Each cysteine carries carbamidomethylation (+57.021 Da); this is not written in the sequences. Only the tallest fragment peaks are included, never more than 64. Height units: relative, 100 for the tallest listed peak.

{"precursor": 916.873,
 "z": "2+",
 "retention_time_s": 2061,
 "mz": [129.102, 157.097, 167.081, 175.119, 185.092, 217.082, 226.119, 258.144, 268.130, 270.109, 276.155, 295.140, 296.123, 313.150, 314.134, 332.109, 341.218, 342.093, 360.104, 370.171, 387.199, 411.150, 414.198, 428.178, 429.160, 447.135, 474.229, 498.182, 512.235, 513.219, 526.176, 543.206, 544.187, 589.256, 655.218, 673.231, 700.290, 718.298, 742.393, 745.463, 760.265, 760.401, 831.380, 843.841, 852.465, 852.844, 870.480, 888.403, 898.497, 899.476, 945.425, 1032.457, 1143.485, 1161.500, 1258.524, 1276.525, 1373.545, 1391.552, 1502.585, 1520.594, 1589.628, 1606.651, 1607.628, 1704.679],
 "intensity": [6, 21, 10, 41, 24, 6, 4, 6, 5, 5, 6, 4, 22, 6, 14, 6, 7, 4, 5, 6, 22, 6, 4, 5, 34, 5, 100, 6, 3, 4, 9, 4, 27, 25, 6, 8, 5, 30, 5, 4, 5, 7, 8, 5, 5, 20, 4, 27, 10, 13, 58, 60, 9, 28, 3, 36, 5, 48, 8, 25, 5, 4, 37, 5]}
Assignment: GAPSQ(+0.98)DDESGGIEDSPDR
Confidence in the match: secure, 99%
Modified residues: deamidation on Q5; Chemical formula: C71H109N21O36; Theoretical neutral mass: 1831.7344 Da; Matched intensity: 86%; Bond coverage: 15 of 17; Neutral mass: 1831.731 Da; Stretches of unproven order: G1-A2, P16-D17
Fragment assignments: 474.229 -> y4; 1032.457 -> y10; 945.425 -> y9; 1391.552 -> y13; 175.119 -> y1; 1607.628 -> y15; 1276.525 -> y12; 429.160 -> int(PSQ(+0.98)D); 718.298 -> y6; 1161.500 -> y11; 544.187 -> int(PSQ(+0.98)DD); 888.403 -> y8; 589.256 -> y5; 1520.594 -> y14; 185.092 -> int(PS); 296.123 -> int(PSQ(+0.98)-H2O); 387.199 -> y3; 157.097 -> int(PS-CO); 852.844 -> y16²⁺; 314.134 -> int(PSQ(+0.98)); 167.081 -> int(PS-H2O); 1143.485 -> y11-H2O; 831.380 -> y7; 1502.585 -> y14-H2O; 673.231 -> int(PSQ(+0.98)DDE); 217.082 -> int(SQ(+0.98)); 332.109 -> int(SQ(+0.98)D); 313.150 -> b4; 655.218 -> b7-NH3; 370.171 -> y3-NH3; 1373.545 -> y13-H2O; 1704.679 -> y16; 700.290 -> y6-H2O; 1589.628 -> y15-H2O; 447.135 -> int(SQ(+0.98)DD); 843.841 -> y16-H2O²⁺; 360.104 -> int(Q(+0.98)DD); 226.119 -> b3; 295.140 -> b4-H2O; 1258.524 -> y12-H2O

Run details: The sample derives from Homo sapiens. The sample: clinical group: histologically normal; time: fetal; material: brain; extract: basic reversed-phase peptide fractionation; method: basic reversed-phase fractionation, LTQ Orbitrap Elite; fraction: 22. Protein digestion was performed with trypsin. Fragmentation technique: HCD.